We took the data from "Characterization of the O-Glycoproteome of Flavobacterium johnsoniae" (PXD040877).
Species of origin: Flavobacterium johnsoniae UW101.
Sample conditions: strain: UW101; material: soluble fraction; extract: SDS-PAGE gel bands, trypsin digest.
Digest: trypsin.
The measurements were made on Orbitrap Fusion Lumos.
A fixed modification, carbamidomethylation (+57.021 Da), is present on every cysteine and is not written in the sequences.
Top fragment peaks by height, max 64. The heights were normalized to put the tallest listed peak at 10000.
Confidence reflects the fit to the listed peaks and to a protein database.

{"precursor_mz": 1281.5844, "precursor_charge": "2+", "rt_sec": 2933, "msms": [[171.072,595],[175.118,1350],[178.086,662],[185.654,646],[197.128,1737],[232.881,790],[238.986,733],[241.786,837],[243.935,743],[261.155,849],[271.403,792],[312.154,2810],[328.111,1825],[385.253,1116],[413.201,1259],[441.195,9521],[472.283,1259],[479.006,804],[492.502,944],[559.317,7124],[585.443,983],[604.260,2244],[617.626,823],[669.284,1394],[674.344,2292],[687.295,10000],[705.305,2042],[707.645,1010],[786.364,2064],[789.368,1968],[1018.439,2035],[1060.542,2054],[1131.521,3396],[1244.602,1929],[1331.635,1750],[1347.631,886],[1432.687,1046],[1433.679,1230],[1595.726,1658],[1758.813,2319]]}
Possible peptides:
  [Delta:H(2)C(2)]-IGDEYTVYYTSILNDDDSSPLR: strong, 90%
PTMs: an acetaldehyde adduct on the N-terminus
Calculated monoisotopic mass: 2561.1809 Da
Precursor mass error: -10.4 ppm
Bonds covered: 17 of 21
Protein: Uncharacterized protein (Fjoh_2614, A5FGM9)
Precursor neutral mass: 2561.154 Da
Order not shown by the fragments: I1-G2, N14-D15, P20-L21
Interpreted peaks: 687.295 b6-H2O | 441.195 b4 | 559.317 y5 | 1131.521 y10 | 312.154 b3 | 1758.813 y15 | 674.344 y6 | 604.260 b5 | 786.364 b7-H2O | 705.305 b6 | 1018.439 y9 | 789.368 y7 | 1244.602 y11 | 1331.635 y12 | 197.128 b2 | 175.118 y1 | 413.201 a4 | 472.283 y4 | 1433.679 y13 isotope | 385.253 y3 | 1432.687 y13